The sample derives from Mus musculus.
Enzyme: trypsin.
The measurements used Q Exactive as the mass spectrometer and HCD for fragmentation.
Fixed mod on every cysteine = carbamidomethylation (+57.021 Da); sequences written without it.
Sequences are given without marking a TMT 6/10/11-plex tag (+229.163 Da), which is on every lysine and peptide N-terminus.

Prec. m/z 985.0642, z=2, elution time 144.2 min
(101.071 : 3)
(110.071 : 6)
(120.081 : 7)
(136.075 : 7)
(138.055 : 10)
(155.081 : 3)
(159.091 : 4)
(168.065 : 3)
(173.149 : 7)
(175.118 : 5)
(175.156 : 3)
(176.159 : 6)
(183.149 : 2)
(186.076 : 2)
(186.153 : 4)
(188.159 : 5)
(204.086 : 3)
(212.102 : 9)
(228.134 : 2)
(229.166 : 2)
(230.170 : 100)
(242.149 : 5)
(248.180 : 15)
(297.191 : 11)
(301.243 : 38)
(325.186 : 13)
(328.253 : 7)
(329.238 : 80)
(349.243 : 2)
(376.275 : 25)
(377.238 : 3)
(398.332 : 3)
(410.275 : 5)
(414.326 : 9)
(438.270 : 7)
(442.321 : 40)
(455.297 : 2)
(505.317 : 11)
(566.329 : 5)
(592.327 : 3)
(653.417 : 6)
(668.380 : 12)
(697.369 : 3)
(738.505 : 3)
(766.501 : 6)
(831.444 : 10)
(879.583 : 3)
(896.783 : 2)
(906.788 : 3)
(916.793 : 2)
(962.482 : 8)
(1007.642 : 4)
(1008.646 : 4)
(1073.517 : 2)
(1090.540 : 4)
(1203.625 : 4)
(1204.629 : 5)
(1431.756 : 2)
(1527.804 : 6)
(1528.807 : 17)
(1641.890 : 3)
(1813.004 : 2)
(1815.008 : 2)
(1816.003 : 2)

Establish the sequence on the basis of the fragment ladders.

The precursor at m/z 985.0642 with charge 2+ has a neutral mass of 1968.114 Da.

Reading from the C-terminal end, the y series starts at water plus a proton (19.018):
y1 376.275: +357.257 = K(+229.16)
y2 505.317: +129.042 = E
y3 668.380: +163.063 = Y
y4 831.444: +163.064 = Y
y5 962.482: +131.038 = M
y6 1090.540: +128.058 = Q
y7 1203.625: +113.085 = L/I
y? 1527.804: +324.179 = a stretch that the mass alone does not identify
MH+ minus the last y ion: 441.32 = tentatively L/I + V, after taking off the terminal +229.16, order unknown

Reading the b ions from the N-terminus, with a proton (1.007) as the start:
b1 329.238: +328.231 = V with the terminal +229.16
b2 442.321: +113.083 = L/I
b? 653.417: +211.096 = tentatively N + P, order unknown
b? 766.501: +113.084 = L/I
b? 879.583: +113.082 = L/I
b? 1007.642: +128.059 = Q

Together the steps give VL[211.096]LLQMYYEK, with each open stretch written as its mass. Any L could be I.

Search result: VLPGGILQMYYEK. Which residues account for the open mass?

Gap 211.096 -> PGG (211.096)
The peptide's calculated mass is 1968.116 Da.

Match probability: 0.99
Peak annotations: y1 +K at 376.275, y2 +E at 505.317, y3 +Y at 668.380, y4 +Y at 831.444, y5 +M at 962.482, y6 +Q at 1090.540, y7 +L at 1203.625, y11 at 1527.804, b1 +V at 329.238, b2 +L at 442.321, b5 +PGG at 653.417, b6 +I at 766.501, b7 +L at 879.583, b8 +Q at 1007.642, y6-NH3 at 1073.517, a1 at 301.243, a2 at 414.326, a6 at 738.505, int(PG) at 155.081, int(PGG) at 212.102, int(GGI) at 228.134, int(LQ) at 242.149, int(LPGG) at 325.186, int(PGGIL) at 438.270, int(PGGILQ) at 566.329, imm. Q at 101.071, imm. Y at 136.075, tag ion at 230.170, b8 isotope at 1008.646, y7 isotope at 1204.629